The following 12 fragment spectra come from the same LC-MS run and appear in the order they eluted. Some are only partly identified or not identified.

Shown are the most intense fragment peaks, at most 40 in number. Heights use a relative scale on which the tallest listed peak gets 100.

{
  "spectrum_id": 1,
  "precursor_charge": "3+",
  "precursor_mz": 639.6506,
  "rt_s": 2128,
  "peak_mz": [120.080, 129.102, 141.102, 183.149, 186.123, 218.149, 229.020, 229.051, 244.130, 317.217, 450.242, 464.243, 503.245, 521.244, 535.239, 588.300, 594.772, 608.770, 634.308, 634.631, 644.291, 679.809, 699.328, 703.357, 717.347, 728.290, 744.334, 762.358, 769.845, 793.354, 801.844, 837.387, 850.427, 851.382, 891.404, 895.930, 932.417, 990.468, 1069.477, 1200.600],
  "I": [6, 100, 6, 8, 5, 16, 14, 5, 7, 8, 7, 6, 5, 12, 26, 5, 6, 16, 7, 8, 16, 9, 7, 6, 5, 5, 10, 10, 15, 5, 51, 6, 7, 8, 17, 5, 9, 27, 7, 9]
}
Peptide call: KDESKEPIVEVRTEEE [probable, 90%]
Explained peaks: 244.130 is b2+, 464.243 is b8++, 588.300 is b5+, 699.328 is b6-H2O+, 717.347 is b6+, 762.358 is y6+, 891.404 is y7+, 990.468 is y8+, 1200.600 is y10+

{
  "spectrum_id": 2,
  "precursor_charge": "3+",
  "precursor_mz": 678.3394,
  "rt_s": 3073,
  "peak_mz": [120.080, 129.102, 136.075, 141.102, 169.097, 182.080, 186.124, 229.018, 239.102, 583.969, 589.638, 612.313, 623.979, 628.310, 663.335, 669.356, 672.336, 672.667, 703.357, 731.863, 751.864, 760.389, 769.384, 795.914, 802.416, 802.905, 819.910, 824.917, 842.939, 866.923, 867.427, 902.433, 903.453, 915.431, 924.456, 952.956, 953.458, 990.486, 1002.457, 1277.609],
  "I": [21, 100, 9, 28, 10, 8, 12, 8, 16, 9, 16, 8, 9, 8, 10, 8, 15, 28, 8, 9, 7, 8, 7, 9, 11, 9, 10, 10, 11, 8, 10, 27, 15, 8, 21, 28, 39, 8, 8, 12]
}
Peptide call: KTAENFRALSTGEK(cam)GFGY [favoured, 70%]
Explained peaks: 120.080 is Imm-F, 136.075 is Imm-Y, 182.080 is y1+, 239.102 is y2+, 628.310 is y5+, 663.335 is y12-NH3++, 672.336 is parent-H2O+++, 672.667 is parent-NH3+++, 703.357 is b13++, 795.914 is b14++, 866.923 is y15++, 867.427 is y15++ M+1, 902.433 is y16++, 915.431 is y8+, 952.956 is y17++, 953.458 is y17++ M+1, 1002.457 is y9+

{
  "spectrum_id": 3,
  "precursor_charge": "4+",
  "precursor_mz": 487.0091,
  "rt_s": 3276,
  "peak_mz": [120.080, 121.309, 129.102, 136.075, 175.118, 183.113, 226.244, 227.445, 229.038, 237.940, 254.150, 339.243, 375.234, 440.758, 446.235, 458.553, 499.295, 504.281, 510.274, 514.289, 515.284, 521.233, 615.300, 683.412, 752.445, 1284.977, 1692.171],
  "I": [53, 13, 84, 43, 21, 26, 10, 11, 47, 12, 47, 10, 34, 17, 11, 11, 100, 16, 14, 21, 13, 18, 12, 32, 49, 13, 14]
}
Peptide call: KPIK(cam)PMQFLGDEETVR [outside chance, 30%]
Explained peaks: 120.080 is Imm-F, 175.118 is y1+, 339.243 is b3+, 375.234 is y3+, 440.758 is b7++, 446.235 is internal QFLG, 504.281 is y4+, 514.289 is b8++, 615.300 is y5-H2O+, 752.445 is b6+

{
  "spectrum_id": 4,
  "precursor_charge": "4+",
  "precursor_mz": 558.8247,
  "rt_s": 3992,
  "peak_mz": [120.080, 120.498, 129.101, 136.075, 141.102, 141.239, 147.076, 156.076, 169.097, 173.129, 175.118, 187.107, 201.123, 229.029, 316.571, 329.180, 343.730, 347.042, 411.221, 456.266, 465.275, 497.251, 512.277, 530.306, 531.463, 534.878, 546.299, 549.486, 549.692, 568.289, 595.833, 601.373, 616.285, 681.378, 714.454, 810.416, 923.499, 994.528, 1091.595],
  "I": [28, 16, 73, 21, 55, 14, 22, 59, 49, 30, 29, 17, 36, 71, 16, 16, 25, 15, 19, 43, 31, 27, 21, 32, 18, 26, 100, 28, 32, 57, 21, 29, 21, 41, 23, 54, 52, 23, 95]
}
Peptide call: KK(cam)ISSIQSIVPALEIANAHR [uncertain, 55%]; alternatively (cam)-KKISSIQSIVPALEIANAHR [outside chance, 10%]
Explained peaks under the best match: 141.102 is internal PA-CO, 169.097 is internal PA, 173.129 is internal IS-CO, 175.118 is y1+, 201.123 is internal IS, 329.180 is internal SIQ, 411.221 is internal PALE, 456.266 is b8-H2O++, 465.275 is b8++, 497.251 is y4+, 546.299 is y10++, 568.289 is y5+, 595.833 is y11++, 601.373 is b5+, 681.378 is y6+, 714.454 is b6+, 810.416 is y7+, 923.499 is y8+, 994.528 is y9+, 1091.595 is y10+

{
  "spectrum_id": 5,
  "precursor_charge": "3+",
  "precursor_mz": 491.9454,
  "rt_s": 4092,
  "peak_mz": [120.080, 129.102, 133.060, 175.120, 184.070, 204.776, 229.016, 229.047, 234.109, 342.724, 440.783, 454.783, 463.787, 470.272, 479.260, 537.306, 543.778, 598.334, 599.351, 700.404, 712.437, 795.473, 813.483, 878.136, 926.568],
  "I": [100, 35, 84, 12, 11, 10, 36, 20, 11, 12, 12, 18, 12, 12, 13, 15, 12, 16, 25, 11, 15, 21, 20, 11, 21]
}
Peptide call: KK(cam)GDILTLLNSTN [outside chance, 35%]; alternatively KKGD(cam)ILTLLNSTN [outside chance, 30%]; alternatively (cam)-KKGDILTLLNSTN [outside chance, 5%]
Explained peaks under the best match: 133.060 is y1+, 234.109 is y2+, 454.783 is b8-H2O++, 463.787 is b8++, 599.351 is b5+, 712.437 is b6+, 795.473 is b7-H2O+, 813.483 is b7+, 926.568 is b8+

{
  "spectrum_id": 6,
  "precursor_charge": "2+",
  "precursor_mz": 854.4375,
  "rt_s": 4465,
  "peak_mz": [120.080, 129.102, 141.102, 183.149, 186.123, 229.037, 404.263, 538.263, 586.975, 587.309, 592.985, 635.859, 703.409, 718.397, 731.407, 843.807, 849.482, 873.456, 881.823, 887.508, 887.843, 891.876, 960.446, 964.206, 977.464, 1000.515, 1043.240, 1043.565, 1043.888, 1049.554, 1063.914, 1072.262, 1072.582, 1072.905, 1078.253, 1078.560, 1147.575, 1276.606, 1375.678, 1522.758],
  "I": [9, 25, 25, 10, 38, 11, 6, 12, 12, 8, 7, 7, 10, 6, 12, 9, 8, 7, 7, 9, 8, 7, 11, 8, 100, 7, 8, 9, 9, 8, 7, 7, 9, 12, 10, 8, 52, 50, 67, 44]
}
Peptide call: K(cam)FVEGLPINDFSRE [outside chance, 25%]; alternatively (cam)-KFVEGLPINDFSRE [outside chance, 15%]
Explained peaks under the best match: 120.080 is Imm-F, 404.263 is a3+, 538.263 is y4+, 703.409 is a6+, 731.407 is b6+, 960.446 is y8-NH3+, 977.464 is y8+, 1147.575 is y10+, 1276.606 is y11+, 1375.678 is y12+, 1522.758 is y13+

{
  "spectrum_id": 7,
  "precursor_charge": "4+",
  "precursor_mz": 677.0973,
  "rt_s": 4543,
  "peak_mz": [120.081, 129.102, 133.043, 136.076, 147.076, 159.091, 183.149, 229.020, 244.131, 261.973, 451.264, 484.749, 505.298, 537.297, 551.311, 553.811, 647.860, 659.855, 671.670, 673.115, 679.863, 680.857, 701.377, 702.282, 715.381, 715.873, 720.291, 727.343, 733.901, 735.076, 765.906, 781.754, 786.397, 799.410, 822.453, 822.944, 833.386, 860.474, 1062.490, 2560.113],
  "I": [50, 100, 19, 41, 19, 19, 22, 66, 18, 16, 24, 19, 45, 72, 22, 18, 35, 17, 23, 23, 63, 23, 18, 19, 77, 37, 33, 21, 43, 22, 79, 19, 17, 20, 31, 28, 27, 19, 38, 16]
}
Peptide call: KAC(cam)GDSTLTQITAGLDPVGRIQM(ox)RT [probable, 90%]
Explained peaks: 133.043 is Imm-C(cam), 505.298 is y9-CH4SO++, 537.297 is y9++, 647.860 is y12-CH4SO++, 679.863 is y12++, 702.282 is b7-H2O+, 715.381 is y13++, 720.291 is b7+, 765.906 is y14++, 822.453 is y15++, 833.386 is b8+, 1062.490 is b10+

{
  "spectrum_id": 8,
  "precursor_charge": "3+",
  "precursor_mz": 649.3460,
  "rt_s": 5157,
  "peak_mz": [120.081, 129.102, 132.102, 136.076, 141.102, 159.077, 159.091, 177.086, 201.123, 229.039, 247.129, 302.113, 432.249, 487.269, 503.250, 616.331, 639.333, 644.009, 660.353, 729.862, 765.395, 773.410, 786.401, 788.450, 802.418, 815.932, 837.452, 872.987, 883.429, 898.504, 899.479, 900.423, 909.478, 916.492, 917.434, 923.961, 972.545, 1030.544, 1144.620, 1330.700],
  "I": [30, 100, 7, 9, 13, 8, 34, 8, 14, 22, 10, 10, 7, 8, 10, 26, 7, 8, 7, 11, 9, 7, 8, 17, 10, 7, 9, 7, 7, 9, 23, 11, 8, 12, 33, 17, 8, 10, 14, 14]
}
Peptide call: KSADTLWDIQKD(cam)LKDL [uncertain, 45%]; alternatively KSADTLWDIQKDLK(cam)DL [outside chance, 25%]
Explained peaks under the best match: 132.102 is y1+, 159.077 is internal SA, 159.091 is Imm-W, 247.129 is y2+, 302.113 is internal WD, 503.250 is b5+, 616.331 is b6+, 660.353 is y5+, 729.862 is b12++, 786.401 is b13++, 788.450 is y6+, 802.418 is b7+, 898.504 is y7-H2O+, 899.479 is y7-NH3+, 900.423 is b8-NH3+, 909.478 is y15++, 917.434 is b8+, 1144.620 is y9+, 1330.700 is y10+

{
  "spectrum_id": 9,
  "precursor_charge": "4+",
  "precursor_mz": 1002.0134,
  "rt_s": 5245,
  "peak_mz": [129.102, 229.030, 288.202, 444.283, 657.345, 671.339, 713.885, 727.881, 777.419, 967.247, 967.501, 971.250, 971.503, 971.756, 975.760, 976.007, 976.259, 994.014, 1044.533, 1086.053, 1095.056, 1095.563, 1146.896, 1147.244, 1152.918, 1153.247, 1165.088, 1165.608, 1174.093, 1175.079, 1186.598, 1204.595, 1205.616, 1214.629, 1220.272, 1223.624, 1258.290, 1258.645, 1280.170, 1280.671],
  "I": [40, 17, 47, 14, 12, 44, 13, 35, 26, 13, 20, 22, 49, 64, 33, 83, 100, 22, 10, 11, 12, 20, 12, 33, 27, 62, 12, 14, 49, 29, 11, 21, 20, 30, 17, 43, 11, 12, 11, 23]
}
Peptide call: KLTTPTYGDLNHLVSATMSGVTTC(cam)LRFPGQLNAD(cam)LR [outside chance, 30%]; alternatively KLTTPTYGDLNHLVSATM(cam)SGVTTC(cam)LRFPGQLNADLR [outside chance, 5%]
Explained peaks under the best match: 288.202 is y2+, 444.283 is b4+, 671.339 is b12++, 727.881 is b13++, 777.419 is b14++, 1044.533 is b20++, 1174.093 is y21-H2O++, 1186.598 is b11-H2O+

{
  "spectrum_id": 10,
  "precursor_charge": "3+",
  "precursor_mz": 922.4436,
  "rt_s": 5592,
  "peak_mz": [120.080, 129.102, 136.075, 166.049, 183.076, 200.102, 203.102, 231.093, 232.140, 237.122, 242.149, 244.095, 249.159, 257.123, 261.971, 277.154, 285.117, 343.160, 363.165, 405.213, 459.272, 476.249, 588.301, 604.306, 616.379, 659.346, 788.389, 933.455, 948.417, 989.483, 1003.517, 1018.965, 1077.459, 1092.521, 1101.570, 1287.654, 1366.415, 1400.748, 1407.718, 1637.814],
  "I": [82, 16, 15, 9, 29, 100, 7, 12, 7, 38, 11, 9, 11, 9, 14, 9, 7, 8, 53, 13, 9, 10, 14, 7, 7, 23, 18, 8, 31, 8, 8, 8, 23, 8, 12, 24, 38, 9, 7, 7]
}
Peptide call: AQYLQQC(cam)PFEDHVKLVNEVTEFA [uncertain, 60%]
Explained peaks: 120.080 is Imm-F, 136.075 is Imm-Y, 183.076 is b2-NH3+, 200.102 is b2+, 237.122 is y2+, 242.149 is internal LQ, 249.159 is internal YL-CO, 257.123 is internal QQ, 277.154 is internal YL, 343.160 is internal VNE, 363.165 is b3+, 405.213 is internal QYL, 476.249 is b4+, 604.306 is b5+

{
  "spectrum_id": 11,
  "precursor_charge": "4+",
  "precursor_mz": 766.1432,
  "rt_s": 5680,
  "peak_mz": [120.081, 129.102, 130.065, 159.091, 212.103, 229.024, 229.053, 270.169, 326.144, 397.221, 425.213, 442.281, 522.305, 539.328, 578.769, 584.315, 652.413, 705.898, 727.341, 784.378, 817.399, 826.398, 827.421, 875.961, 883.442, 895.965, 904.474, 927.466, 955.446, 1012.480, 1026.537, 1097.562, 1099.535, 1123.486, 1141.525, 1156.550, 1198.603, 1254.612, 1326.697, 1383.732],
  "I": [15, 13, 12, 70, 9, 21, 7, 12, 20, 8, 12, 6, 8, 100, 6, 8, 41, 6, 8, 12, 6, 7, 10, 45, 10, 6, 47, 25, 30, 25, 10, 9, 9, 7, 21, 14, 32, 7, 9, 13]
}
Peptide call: KNSSYFVEWIPNNVK(cam)TAVC(cam)DIPPRGL [favoured, 75%]
Explained peaks: 120.081 is Imm-F, 159.091 is Imm-W, 212.103 is internal PN, 270.169 is y5++, 326.144 is internal PNN, 397.221 is internal WIP, 425.213 is internal PNNV, 442.281 is y4+, 522.305 is y5-NH3+, 539.328 is y5+, 652.413 is y6+, 727.341 is b6+, 826.398 is b7+, 895.965 is y16-NH3++, 904.474 is y16++, 927.466 is y8+, 955.446 is b8+, 1026.537 is y9+, 1097.562 is y10+, 1141.525 is b9+, 1198.603 is y11+, 1254.612 is b10+, 1383.732 is y12+

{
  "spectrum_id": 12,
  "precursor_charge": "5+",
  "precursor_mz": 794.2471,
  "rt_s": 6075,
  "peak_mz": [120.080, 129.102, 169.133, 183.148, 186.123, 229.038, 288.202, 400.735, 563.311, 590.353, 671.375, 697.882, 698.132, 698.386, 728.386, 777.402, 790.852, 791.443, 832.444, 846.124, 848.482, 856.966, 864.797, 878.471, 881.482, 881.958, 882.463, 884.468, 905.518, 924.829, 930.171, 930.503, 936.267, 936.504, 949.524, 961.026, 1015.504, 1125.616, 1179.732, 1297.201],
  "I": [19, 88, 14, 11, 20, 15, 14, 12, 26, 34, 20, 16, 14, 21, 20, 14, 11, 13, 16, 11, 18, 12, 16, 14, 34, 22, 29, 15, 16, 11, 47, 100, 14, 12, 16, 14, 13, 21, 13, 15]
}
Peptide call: unknown

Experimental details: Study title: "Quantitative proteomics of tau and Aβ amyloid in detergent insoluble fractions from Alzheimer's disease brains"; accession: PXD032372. Sampled organism(s): Homo sapiens. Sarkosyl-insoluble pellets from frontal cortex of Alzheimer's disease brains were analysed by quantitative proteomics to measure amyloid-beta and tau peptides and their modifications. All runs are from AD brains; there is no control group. Recorded for this sample: material: frontal cortex; clinical group: Alzheimer's disease. Protease for the digest: Lys-N. The peptide ions were fragmented by HCD; the mass spectrometer was Orbitrap Eclipse.